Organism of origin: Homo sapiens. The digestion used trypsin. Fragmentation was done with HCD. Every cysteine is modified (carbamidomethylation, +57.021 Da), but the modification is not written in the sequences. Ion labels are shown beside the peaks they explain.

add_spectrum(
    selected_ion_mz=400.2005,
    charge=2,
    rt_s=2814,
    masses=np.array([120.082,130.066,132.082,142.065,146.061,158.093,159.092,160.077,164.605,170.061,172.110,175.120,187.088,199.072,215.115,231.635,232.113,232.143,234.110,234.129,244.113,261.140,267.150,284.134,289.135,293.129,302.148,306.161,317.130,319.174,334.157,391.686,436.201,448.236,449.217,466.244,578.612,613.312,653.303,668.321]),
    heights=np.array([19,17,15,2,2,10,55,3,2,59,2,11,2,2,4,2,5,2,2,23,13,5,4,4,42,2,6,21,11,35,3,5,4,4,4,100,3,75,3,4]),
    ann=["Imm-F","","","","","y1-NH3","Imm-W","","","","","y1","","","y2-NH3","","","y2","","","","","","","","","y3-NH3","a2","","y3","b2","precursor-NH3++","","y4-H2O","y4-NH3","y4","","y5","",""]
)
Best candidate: WFFSGR, 99%
Formula: C40H50N10O8
From protein: Ubiquitin domain-containing protein 2 (UBTD2, Q8WUN7)
Observed mass: 798.386 Da
Residues the ladder does not order: none